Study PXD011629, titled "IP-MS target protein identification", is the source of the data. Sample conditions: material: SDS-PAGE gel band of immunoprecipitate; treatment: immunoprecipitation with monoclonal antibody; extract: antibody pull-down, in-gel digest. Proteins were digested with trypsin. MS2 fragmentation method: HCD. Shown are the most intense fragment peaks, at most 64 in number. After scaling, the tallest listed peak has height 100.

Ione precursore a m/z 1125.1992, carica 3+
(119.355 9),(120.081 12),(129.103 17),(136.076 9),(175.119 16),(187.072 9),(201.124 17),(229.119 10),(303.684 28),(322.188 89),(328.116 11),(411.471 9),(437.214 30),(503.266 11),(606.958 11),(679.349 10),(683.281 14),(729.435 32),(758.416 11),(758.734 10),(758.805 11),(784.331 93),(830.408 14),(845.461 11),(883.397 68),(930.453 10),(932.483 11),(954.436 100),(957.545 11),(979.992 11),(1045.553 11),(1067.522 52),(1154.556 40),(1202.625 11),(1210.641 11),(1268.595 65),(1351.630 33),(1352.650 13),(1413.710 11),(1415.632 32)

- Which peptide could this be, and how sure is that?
  #1 KKMDLIDLEDETIDAEVM(+15.99)NSLAVTMDDFR, probability 99%

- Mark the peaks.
  Imm-F 120.081, b2(2+) 129.103, y1 175.119, internal DA 187.072, internal SL 201.124, internal DL 229.119, y2 322.188, y3 437.214, b4 503.266, y5 683.281, b6 729.435, y6 784.331, b14(2+) 830.408, y7 883.397, b16(2+) 930.453, y8 954.436, b8 957.545, b17(2+) 979.992, y9 1067.522, y10 1154.556, y11 1268.595, y12-CH4SO 1351.630, y12 1415.632